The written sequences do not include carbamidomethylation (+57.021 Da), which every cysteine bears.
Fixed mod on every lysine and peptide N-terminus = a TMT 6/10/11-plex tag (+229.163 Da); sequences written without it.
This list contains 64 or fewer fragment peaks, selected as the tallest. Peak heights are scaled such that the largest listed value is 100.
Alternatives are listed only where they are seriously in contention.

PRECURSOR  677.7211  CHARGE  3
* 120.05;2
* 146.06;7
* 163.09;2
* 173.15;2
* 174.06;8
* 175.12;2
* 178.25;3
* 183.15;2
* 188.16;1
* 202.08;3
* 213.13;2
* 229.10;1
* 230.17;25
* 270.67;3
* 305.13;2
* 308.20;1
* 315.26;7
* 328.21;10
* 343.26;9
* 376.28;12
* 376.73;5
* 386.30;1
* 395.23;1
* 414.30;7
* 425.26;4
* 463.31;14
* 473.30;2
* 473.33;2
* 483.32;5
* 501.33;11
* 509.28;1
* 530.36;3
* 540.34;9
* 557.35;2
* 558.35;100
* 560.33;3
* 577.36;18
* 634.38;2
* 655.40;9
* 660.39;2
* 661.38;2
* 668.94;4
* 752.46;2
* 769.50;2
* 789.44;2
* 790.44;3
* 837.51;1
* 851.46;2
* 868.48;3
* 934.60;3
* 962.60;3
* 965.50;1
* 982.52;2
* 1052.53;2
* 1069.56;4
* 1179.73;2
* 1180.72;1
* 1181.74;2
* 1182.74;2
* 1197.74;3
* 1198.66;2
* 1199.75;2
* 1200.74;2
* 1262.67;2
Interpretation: IASGPPPLSNW[Trp->Kynurenin]TNSK 0.90
Intensity explained: 76%; Taxon: Desulfitobacterium hafniense; Stretches of unproven order: P7-L8, W11-T12
Peaks accounted for:
mz,ion
376.28,y1 +K
463.31,y2 +S
577.36,y3 +N
868.48,y5 +W[Trp->Kynurenin]T
982.52,y6 +N
1069.56,y7 +S
343.26,b1 +I
414.30,b2 +A
501.33,b3 +S
558.35,b4 +G
655.40,b5 +P
752.46,b6 +P
962.60,b8 +PL
560.33,y3-NH3
660.39,y4-H2O
661.38,y4-NH3
851.46,y5-NH3
965.50,y6-NH3
1052.53,y7-NH3
1262.67,y9-NH3
483.32,b3-H2O
540.34,b4-H2O
315.26,a1
386.30,a2
473.33,a3
530.36,a4
934.60,a8
202.08,internal SN
305.13,internal NW[Trp->Kynurenin]
308.20,internal PPL
395.23,internal PPLS
509.28,internal PPLSN
230.17,intact tag

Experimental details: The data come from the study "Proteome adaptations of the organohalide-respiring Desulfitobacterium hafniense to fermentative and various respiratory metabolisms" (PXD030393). The specimen is from Desulfitobacterium hafniense DCB-2. Cell pellets sonicated, SDS-solubilised, FASP digestion with Lys-C/trypsin, TMT10plex labelling, pooled, OFF-Gel fractionation into 12 fractions; nano RP C18 LC on Orbitrap Fusion Lumos, top-speed DDA with HCD. Experimental condition: strain: DCB-2; material: cells; extract: OFF-Gel peptide fraction; fraction: 12. Enzyme used for proteolysis: trypsin. Instrument: Orbitrap Fusion Lumos, HCD.